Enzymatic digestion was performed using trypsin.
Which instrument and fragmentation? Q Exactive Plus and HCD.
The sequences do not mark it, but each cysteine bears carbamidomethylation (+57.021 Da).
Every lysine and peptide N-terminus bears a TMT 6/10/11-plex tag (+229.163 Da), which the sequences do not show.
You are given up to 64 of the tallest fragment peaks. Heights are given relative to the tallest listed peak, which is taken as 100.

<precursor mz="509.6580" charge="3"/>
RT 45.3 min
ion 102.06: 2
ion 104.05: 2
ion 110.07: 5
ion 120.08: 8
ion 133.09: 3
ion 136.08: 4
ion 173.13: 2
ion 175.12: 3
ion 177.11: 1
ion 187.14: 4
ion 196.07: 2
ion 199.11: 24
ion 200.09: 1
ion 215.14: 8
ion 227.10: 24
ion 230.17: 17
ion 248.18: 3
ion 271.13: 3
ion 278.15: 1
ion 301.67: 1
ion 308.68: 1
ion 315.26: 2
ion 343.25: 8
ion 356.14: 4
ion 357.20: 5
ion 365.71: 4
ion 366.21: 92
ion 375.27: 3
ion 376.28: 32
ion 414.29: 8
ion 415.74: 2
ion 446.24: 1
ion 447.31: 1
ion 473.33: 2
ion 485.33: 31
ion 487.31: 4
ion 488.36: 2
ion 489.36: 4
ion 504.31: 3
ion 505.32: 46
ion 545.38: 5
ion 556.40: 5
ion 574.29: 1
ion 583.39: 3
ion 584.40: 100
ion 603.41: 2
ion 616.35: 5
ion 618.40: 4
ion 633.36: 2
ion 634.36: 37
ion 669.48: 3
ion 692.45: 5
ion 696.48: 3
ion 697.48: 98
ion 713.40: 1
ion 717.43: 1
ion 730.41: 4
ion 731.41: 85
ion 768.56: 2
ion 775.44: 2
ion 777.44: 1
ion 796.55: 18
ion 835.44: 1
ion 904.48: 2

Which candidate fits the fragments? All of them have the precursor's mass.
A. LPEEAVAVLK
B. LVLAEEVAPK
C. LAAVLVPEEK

C: LAAVLVPEEK. In terms of matched b and y ions, the counts are 3 for A, 3 for B and 12 for C.

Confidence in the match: 99%
Peak identities: 584.40: b4; 697.48: b5; 366.21: y4^2; 731.41: y4; 505.32: y2; 634.36: y3; 376.28: y1; 485.33: b3; 199.11: int. PE-28; 227.10: int. PE; 796.55: b6; 230.17: tag ion; 343.25: b1; 414.29: b2; 357.20: y4-18^2; 616.35: y3-18; 556.40: a4; 356.14: int. PEE; 487.31: y2-18; 669.48: a5; 102.06: immonium E; 768.56: a6; 415.74: y5^2; 315.26: a1; 308.68: y3-18^2; 713.40: y4-18